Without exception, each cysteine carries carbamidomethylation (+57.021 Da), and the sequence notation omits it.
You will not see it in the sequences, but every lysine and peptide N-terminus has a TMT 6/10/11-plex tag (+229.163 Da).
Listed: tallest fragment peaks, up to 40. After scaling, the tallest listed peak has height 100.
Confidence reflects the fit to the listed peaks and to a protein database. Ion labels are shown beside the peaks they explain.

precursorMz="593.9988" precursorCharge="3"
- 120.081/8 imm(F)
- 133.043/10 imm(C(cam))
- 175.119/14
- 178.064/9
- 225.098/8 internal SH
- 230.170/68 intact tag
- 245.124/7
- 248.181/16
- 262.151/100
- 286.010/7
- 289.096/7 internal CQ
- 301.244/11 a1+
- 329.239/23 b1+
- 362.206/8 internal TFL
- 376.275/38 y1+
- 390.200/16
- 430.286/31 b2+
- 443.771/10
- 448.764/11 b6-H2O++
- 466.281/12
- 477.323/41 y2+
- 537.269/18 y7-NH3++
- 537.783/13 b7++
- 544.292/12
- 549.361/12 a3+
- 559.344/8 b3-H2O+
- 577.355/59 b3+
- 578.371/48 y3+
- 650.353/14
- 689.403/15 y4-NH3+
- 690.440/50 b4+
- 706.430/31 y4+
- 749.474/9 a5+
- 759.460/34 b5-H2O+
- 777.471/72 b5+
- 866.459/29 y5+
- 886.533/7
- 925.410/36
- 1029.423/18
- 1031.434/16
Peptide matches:
1. VTFLSHCQTTK (confidence 0.99)
PTMs: only the fixed ones; Elemental formula: C73[13C]8H132N18[15N]2O22S; Theoretical neutral mass: 1778.9755 Da; Mass error: -0.5 ppm; Explained intensity: 69%; Backbone bonds with an ion: 10 of 10; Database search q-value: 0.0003; Protein: Fer-1-like protein 6 (FER1L6, Q2WGJ9); Residues: 853-863; Species: Homo sapiens; Measured neutral mass: 1778.975 Da; Order not fixed by the main ion series: none

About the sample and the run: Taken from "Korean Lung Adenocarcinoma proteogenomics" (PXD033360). The sample analysed here came from Homo sapiens. Digestion enzyme: trypsin. MS2 spectra: HCD, acquired on Q Exactive.